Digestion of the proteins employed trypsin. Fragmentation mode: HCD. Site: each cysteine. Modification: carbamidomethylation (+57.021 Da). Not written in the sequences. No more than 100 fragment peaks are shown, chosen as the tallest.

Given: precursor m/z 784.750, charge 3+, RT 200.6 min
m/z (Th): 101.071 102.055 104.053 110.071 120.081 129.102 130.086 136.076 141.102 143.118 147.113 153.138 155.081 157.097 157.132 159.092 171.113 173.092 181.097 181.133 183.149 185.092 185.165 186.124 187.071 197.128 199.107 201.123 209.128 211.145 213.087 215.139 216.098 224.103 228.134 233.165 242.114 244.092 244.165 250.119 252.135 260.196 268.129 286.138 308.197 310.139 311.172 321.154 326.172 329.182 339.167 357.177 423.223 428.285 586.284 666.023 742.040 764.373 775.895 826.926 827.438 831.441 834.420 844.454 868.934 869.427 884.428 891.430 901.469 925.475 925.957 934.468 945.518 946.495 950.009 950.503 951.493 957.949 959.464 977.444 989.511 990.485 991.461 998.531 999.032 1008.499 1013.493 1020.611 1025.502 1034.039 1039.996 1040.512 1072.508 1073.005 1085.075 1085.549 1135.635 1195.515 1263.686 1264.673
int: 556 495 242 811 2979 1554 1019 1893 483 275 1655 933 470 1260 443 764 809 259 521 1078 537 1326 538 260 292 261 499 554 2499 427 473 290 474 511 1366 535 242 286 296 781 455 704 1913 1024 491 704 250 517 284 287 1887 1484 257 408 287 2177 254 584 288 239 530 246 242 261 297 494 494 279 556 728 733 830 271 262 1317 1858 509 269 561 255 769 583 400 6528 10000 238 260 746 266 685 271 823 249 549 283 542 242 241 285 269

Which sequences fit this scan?
SPTAPPDLYFQDSGLSRFLLK
Posterior probability: 0.99

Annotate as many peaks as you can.
immonium Q 101.071, immonium F 120.081, y1-H2O 129.102, y1-NH3 130.086, immonium Y 136.076, y1 147.113, a2 157.097, b2 185.092, y2 260.196, b3-H2O 268.129, b3 286.138, int PPD 310.139, int PDL 326.172, a4 329.182, b4-H2O 339.167, b4 357.177, int PPDL 423.223, int PPDLY 586.284, y15 2+ 901.469, y16 2+ 950.009, y16 2+ isotope 950.503, y17-H2O 2+ 989.511, b18 2+ 990.485, y17 2+ 998.531, y17 2+ isotope 999.032, y9 1020.611, y18 2+ 1034.039, y10 1135.635, y11 1263.686

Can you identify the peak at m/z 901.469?
Ion y15 2+ is the peak at m/z 901.469: the last 15 residues (DLYFQDSGLSRFLLK), charge 2+.

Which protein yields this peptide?
Monoacylglycerol lipase ABHD2 (ABHD2, P08910), residues 37 to 57.

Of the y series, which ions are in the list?
y1, y2, y9, y10, y11, y15, y16, y17 and y18.